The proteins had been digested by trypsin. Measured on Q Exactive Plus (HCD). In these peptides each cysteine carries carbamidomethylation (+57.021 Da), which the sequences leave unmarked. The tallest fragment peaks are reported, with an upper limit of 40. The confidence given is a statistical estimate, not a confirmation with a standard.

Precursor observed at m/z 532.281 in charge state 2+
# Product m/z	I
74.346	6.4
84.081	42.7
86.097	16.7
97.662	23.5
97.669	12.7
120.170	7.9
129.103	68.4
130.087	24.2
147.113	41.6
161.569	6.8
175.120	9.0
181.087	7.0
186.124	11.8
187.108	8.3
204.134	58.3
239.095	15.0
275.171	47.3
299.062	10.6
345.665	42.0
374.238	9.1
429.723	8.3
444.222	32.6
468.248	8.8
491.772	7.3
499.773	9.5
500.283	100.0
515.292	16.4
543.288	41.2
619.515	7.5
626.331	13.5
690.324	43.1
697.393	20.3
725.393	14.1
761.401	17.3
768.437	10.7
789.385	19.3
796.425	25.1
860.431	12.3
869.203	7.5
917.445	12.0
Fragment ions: 84.081 (immonium K-NH3), 129.103 (y_1-H2O), 130.087 (y_1-NH3), 147.113 (y_1), 186.124 (y_2-H2O), 187.108 (y_2-NH3), 204.134 (y_2), 275.171 (y_3), 345.665 (b_6(2+)), 374.238 (y_4), 444.222 (b_4), 500.283 (precursor-CH4SO(2+)), 515.292 (a_5), 543.288 (b_5), 690.324 (b_6), 725.393 (b_7-CH4SO), 761.401 (a_7), 789.385 (b_7), 796.425 (b_8-CH4SO), 860.431 (b_8), 917.445 (b_9)
Putative peptide: RATDVM(+15.99)VAGK
Conf.: firm
Alternative assignments: none found
Monoisotopic mass: 1062.5492 Da; Matched intensity: 77%; Bonds covered: 6 of 9; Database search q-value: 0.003; Residues whose order the peaks leave open: R1-D4